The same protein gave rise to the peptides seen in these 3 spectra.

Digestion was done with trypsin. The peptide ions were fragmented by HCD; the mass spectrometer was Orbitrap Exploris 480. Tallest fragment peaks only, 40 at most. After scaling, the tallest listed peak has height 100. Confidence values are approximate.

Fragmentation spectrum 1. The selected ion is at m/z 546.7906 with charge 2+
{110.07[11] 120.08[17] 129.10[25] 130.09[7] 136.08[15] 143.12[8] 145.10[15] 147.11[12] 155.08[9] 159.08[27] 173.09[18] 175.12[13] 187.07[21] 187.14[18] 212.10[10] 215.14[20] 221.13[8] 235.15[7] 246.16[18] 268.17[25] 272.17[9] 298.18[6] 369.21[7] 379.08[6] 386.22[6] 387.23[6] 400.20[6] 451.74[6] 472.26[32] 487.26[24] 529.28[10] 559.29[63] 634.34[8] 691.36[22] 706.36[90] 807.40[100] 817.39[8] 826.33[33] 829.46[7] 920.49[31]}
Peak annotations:
y1 +R	175.12
y2 +A	246.16
y4 +PE	472.26
y5 +S	559.29
y6 +F	706.36
y7 +T	807.40
y8 +L	920.49
b2 +AT	173.09
b4 +LT	387.23
y8-H2O(2+)	451.74
b2-H2O	155.08
b3-H2O	268.17
b4-H2O	369.21
a2	145.10
int. TL-CO	187.14
int. TL	215.14
imm F	120.08
Interpretation: ATLTFSPEAR
Reliability: very strong, 99%
Could also be: none found

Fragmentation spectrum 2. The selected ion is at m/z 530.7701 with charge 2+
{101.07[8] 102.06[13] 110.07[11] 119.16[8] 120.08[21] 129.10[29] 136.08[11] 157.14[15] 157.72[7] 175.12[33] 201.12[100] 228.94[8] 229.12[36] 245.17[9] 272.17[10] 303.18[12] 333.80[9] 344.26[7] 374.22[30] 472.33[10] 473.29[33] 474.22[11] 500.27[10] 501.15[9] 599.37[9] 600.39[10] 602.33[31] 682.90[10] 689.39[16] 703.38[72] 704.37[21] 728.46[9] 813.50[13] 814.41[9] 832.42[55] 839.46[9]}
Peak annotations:
y1 +R	175.12
y3 +AG	303.18
y4 +A	374.22
y5 +V	473.29
y6 +E	602.33
y7 +T	703.38
y8 +E	832.42
b2 +DL	229.12
y8-H2O	814.41
a2	201.12
imm E	102.06
Interpretation: DLETEVAAGR
Reliability: very strong, 99%
Could also be: none found

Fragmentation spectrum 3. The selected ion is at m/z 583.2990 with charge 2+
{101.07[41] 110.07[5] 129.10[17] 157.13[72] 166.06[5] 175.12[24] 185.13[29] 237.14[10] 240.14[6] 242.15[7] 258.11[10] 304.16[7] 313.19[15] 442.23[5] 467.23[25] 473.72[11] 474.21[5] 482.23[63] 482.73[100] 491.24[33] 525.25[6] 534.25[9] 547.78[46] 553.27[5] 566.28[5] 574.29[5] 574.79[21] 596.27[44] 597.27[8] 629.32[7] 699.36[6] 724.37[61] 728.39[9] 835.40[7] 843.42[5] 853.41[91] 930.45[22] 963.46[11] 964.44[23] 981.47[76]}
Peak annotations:
y1 +R	175.12
y2 +E	304.16
y3 +Y	467.23
y4 +E	596.27
y5 +K	724.37
y6 +E	853.41
y7 +Q	981.47
y7(2+)	491.24
y8(2+) +L	547.78
b2 +AL	185.13
b3 +Q	313.19
b4 +E	442.23
b6 +KE	699.36
y6-H2O	835.40
y7-H2O	963.46
y7-NH3	964.44
y7-H2O(2+)	482.23
y7-NH3(2+)	482.73
a2	157.13
p-H2O(2+)	574.29
p-NH3(2+)	574.79
int. LQ	242.15
int. QE	258.11
imm Q	101.07
Interpretation: ALQEKEYER
Reliability: very strong, 99%
Could also be: none found

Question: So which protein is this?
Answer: Sigma-54-dependent Fis family transcriptional regulator (C3Y92_06275, A0A4P6HJT7, Solidesulfovibrio carbinolicus).

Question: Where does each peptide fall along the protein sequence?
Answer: ALQEKEYER (123-131), DLETEVAAGR (151-160), ATLTFSPEAR (204-213).

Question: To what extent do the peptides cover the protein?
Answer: Covered residues: 29/337 (9%).